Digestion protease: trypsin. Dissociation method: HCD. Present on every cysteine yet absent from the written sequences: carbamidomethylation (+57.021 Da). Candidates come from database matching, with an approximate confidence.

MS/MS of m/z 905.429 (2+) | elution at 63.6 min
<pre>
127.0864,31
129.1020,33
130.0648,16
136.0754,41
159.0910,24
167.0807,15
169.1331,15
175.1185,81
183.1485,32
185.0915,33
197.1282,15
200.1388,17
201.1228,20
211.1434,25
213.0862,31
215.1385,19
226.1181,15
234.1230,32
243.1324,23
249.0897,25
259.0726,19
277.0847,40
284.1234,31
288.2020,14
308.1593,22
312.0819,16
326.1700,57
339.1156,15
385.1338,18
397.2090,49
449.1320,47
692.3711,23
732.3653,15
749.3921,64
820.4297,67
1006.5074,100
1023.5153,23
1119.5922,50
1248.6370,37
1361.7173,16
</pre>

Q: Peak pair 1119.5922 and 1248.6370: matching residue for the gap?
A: Delta = 129.0448; match: glutamate (E) (residue mass 129.0426).

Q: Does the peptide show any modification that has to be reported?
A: Yes. On the peptide: oxidation on M1.

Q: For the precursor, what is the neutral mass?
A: 1808.843 Da = 2 × (m/z − 1.00728).

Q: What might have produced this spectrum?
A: M(ox)EGDLEIWAGPLSGYR
Conf.: 99%

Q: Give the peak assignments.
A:
m/z 136.0754: imm(Y)
m/z 159.0910: imm(W)
m/z 175.1185: y1
m/z 183.1485: internal PL-28
m/z 201.1228: internal LS
m/z 211.1434: internal PL
m/z 213.0862: b2-64
m/z 215.1385: internal LE-28
m/z 226.1181: internal AGP
m/z 243.1324: internal LE
m/z 249.0897: a2
m/z 259.0726: b2-18
m/z 277.0847: b2
m/z 385.1338: b4-64
m/z 449.1320: b4
m/z 692.3711: y6
m/z 732.3653: y7-17
m/z 749.3921: y7
m/z 820.4297: y8
m/z 1006.5074: y9
m/z 1119.5922: y10
m/z 1248.6370: y11
m/z 1361.7173: y12

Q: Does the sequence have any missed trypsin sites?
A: None present.

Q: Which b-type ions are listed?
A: b2 and b4.

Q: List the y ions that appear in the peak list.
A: y1, y6, y7, y8, y9, y10, y11 and y12.